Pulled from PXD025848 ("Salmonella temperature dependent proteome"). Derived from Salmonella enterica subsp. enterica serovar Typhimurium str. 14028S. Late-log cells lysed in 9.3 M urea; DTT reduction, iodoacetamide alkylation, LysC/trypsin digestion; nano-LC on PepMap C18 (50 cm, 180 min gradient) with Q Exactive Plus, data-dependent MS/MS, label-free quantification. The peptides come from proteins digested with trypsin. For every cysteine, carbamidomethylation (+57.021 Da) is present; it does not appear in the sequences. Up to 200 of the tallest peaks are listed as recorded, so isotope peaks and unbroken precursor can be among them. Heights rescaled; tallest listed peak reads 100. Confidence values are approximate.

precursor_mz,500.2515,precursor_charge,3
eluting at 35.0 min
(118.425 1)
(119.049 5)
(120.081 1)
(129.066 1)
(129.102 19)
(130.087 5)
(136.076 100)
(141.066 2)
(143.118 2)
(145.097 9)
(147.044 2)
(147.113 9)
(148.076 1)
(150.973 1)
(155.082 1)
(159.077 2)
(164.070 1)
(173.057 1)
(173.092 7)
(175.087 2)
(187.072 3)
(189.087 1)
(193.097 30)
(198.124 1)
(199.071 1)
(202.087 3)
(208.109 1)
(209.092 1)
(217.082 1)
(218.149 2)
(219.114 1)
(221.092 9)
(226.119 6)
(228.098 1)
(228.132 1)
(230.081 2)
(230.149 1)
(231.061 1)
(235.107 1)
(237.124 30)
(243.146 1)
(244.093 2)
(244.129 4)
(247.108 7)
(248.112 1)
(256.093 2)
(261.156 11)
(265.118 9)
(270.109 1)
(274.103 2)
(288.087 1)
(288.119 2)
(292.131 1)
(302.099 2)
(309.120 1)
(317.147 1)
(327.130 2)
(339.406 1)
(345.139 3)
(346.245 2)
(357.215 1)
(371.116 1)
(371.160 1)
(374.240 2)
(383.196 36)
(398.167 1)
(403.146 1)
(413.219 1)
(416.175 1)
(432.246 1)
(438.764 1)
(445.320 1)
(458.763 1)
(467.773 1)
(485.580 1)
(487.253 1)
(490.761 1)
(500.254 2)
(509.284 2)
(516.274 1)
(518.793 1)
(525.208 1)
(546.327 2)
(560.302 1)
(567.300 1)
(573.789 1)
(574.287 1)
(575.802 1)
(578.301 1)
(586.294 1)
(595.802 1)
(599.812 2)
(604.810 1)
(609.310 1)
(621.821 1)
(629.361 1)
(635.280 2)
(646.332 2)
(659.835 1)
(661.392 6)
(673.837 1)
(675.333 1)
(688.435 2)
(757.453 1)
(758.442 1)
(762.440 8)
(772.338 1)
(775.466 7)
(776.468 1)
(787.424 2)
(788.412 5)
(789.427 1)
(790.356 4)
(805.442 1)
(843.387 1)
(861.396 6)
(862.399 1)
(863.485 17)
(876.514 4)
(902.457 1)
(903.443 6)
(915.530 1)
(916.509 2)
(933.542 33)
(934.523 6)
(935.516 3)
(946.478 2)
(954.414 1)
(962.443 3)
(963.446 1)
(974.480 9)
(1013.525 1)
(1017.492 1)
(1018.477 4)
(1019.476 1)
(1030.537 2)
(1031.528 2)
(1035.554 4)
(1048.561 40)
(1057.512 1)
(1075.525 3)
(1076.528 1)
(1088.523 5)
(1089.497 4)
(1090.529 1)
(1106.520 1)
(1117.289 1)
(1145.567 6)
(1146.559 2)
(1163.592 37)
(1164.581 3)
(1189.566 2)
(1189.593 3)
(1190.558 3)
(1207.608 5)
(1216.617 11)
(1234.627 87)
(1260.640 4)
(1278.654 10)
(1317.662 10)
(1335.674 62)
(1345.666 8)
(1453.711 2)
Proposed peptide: GYAGDTATTSEVKAK 99%
PTMs: none
Calculated monoisotopic mass: 1497.7311 Da
Measured neutral mass: 1497.733 Da
Residues the ladder does not order: G1-Y2, S10-E11
Fragment annotation:
m/z 147.113: y(1)+
m/z 218.149: y(2)+
m/z 346.245: y(3)+
m/z 445.320: y(4)+
m/z 661.392: y(6)+
m/z 762.440: y(7)+
m/z 863.485: y(8)+
m/z 432.246: y(8)++
m/z 934.523: y(9)+
m/z 1035.554: y(10)+
m/z 575.802: y(11)++
m/z 1207.608: y(12)+
m/z 1278.654: y(13)+
m/z 221.092: b(2)+
m/z 292.131: b(3)+
m/z 129.102: y(1)-H2O+
m/z 130.087: y(1)-NH3+
m/z 916.509: y(9)-H2O+
m/z 458.763: y(9)-H2O++
m/z 509.284: y(10)-H2O++
m/z 1189.593: y(12)-H2O+
m/z 595.802: y(12)-NH3++
m/z 1260.640: y(13)-H2O+
m/z 193.097: a(2)+
m/z 500.254: precursor+++
m/z 244.093: internal-AGD
m/z 256.093: internal-GDT-H2O
m/z 270.109: internal-DTA-H2O
m/z 274.103: internal-GDT
m/z 288.119: internal-DTA
m/z 345.139: internal-AGDT
m/z 357.215: internal-EVK
m/z 136.076: imm(Y)